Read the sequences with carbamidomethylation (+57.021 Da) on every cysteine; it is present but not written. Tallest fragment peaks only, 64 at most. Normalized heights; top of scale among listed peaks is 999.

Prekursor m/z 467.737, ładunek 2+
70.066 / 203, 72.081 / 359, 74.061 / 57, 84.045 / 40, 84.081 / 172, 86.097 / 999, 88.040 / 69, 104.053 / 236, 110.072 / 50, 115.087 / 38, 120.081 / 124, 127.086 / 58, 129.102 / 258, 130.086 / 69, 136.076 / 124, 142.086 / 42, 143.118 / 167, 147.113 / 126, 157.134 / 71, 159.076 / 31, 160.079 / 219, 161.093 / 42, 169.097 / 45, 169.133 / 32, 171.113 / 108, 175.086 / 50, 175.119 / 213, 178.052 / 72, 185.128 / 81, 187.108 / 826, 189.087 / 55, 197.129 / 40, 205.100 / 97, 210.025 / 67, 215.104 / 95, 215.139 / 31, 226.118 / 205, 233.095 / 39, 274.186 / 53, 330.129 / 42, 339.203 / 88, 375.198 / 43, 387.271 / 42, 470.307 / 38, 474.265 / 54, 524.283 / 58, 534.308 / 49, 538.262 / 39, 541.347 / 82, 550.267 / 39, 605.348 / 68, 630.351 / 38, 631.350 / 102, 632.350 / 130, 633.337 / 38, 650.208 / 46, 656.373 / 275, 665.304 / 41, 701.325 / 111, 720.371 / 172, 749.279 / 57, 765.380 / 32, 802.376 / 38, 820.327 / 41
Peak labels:
ion	m/z
y1 +R	175.119
y2 +V	274.186
y3 +I	387.271
y4 +M(+15.99)	534.308
y5 +A	605.348
y6 +D	720.371
b2 +DV	215.104
b3 +D	330.129
y4-CH4SO	470.307
y5-CH4SO	541.347
y6-CH4SO	656.373
a1	88.040
a2	187.108
immonium V	72.081
immonium L/I	86.097
immonium M	104.053
Candidate: DVDAM(+15.99)IVR
Confidence: 99%
Competing matches: -
Modifications: oxidation on M5
Formula: C38H67N11O14S
Monoisotopic mass: 933.4590 Da
Cleavages seen: 6 of 7
Source protein: D-isomer specific 2-hydroxyacid dehydrogenase, catalytic domain protein (PBR_1994, D8DWG1)
Protein positions: 48-55
Species: Segatella baroniae

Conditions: Species sampled: Segatella baroniae B14. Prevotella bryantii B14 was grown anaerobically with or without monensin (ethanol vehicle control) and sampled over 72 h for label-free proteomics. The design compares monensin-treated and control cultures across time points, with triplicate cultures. The sample: strain: B14; material: cells; medium: M2-B. Proteolysis: trypsin. The mass spectrometer used was Q Exactive HF, with HCD as the fragmentation method.